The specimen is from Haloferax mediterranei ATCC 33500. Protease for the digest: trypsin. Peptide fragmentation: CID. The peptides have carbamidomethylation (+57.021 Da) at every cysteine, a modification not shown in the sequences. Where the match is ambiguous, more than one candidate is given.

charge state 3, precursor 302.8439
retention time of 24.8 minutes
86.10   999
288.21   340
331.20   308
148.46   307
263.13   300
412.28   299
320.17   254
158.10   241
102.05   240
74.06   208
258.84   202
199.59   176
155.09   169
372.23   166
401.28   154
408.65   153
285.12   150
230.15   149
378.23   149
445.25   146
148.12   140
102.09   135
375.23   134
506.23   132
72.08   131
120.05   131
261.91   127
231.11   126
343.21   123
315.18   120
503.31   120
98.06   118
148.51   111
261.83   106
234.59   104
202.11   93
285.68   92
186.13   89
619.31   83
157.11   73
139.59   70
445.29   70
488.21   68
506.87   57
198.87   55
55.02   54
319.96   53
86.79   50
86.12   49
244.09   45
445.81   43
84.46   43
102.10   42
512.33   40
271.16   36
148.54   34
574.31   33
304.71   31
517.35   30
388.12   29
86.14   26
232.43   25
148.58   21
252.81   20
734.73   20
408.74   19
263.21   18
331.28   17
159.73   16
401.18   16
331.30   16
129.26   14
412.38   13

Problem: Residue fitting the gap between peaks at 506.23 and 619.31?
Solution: A gap of 113.08 fits leucine or isoleucine (L/I), residue mass 113.08.

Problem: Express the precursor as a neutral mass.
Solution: 905.510 Da, found by subtracting 1.00728 from the m/z and multiplying the difference by 3.

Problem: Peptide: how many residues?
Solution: Number of residues: 7.

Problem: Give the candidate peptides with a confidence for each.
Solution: YRGQ(deam)LLR, probability 85%

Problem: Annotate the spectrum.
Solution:
* 86.10 = L/I immonium
* 157.11 = y(1)-H2O+
* 288.21 = y(2)+
* 320.17 = b(2)+
* 372.23 = y(6)++
* 401.28 = y(3)+
* 488.21 = b(4)-H2O+
* 506.23 = b(4)+
* 619.31 = b(5)+

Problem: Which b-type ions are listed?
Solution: b2, b4 and b5.